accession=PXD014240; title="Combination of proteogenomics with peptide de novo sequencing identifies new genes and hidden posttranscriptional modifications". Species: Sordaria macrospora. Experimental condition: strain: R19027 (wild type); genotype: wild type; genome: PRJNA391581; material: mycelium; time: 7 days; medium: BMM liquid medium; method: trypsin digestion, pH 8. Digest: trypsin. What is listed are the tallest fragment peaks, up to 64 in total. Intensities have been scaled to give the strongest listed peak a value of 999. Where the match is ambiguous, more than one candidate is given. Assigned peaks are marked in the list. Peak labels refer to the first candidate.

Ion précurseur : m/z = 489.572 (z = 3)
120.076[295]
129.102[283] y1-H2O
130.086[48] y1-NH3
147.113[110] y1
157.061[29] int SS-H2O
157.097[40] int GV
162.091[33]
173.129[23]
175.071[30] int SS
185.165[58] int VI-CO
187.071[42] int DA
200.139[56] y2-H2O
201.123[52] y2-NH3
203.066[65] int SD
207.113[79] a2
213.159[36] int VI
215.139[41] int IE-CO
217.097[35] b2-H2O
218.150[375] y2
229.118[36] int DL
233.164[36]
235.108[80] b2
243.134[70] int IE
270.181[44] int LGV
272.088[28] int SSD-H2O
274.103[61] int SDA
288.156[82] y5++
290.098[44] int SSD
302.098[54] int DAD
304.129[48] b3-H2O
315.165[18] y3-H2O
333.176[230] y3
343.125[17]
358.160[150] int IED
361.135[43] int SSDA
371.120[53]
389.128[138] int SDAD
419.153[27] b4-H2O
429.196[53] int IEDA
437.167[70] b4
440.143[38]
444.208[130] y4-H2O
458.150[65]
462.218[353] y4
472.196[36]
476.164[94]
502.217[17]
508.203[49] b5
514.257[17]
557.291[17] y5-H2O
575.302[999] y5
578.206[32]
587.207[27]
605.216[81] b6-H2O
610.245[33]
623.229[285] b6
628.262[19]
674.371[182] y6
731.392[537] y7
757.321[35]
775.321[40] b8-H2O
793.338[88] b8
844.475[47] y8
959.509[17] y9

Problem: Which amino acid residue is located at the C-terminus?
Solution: Lysine [K].

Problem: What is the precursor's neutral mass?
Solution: In daltons, 1465.694, from (m/z − 1.00728) × 3.

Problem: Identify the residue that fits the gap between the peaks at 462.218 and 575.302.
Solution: The step is 113.084; leucine or isoleucine (L/I) has residue mass 113.084 and matches it.

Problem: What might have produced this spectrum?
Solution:
1. FSSDADLGVIEDAK [almost certain, 99%]

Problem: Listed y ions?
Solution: y1, y2, y3, y4, y5, y6, y7, y8 and y9.

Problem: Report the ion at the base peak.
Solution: What appears at m/z 575.302 is y5, namely the last 5 residues (IEDAK), charge 1+.

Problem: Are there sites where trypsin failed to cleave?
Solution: None.

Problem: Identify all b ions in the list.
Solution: b2, b4, b5, b6 and b8.